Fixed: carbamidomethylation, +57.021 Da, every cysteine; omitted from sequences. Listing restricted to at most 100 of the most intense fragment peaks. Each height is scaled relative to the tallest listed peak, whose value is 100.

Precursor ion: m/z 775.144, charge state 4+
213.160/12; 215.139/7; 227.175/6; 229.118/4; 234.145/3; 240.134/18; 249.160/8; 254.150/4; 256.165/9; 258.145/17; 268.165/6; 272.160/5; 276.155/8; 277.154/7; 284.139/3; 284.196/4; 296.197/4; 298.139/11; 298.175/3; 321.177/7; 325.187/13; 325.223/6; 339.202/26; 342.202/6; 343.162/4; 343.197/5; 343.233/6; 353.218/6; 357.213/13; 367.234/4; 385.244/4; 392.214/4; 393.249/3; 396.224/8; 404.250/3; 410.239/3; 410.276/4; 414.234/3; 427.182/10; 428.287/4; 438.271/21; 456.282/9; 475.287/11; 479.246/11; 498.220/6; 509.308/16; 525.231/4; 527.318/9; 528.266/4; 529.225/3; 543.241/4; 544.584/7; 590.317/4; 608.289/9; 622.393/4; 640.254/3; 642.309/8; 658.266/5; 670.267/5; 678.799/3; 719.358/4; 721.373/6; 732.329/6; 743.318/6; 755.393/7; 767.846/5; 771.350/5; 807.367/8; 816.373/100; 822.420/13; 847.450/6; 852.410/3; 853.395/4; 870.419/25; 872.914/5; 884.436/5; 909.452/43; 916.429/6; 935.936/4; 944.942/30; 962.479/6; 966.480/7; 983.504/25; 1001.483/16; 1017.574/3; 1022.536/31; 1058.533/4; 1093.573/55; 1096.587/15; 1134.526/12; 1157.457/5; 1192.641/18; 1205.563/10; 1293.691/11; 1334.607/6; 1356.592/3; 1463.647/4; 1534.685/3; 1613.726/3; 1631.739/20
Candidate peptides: {"VIEGENLDLIIGSIPAEEAGDDKEDAKEK": "99%"}
Modified residues: none | Chemical formula: C132H217N33O52 | Calculated mass: 3096.5350 Da | Bonds covered: 24 of 28 | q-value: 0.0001 | Observed mass: 3096.547 Da
What each peak is: y_15^2 = 816.373 | y_18^2 = 944.942 | b_9 = 983.504 | b_8 = 870.419 | y_15 = 1631.739 | b_11-17 = 1192.641 | y_2-18 = 258.145 | y_19^2 = 1001.483 | b_10 = 1096.587 | y_10 = 1134.526 | b_2 = 213.160 | y_4 = 475.287 | int PAE = 298.139 | y_11 = 1205.563 | int PAEE = 427.182 | y_2 = 276.155 | b_6 = 642.309 | y_15-18^2 = 807.367 | b_7 = 755.393 | b_9-17 = 966.480 | y_15^3 = 544.584 | y_13^2 = 732.329 | y_7 = 847.450 | y_17^2 = 916.429 | y_8 = 962.479 | y_12 = 1334.607 | int LI = 227.175 | b_3 = 342.202 | int PAEEA = 498.220 | y_14^2 = 767.846 | y_16^2 = 872.914 | y_6 = 719.358 | y_5 = 590.317 | b_8-17 = 853.395 | y_13 = 1463.647 | y_18-18^2 = 935.936 | b_5 = 528.266 | int LD = 229.118 | int NLD = 343.162 | int IIG = 284.196 | y_14 = 1534.685 | y_3 = 404.250 | y_15-18 = 1613.726 | int SIP = 298.175 | b_8-18 = 852.410

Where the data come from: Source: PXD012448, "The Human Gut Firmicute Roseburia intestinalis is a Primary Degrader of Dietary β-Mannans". Origin (species): Roseburia intestinalis L1-82. Sample conditions: strain: L1-82; genome: PRJNA30005; medium: YCFA with 0.5% glucose; time: mid-exponential phase. Protease for the digest: trypsin. Note that the data were acquired on Q Exactive with HCD fragmentation.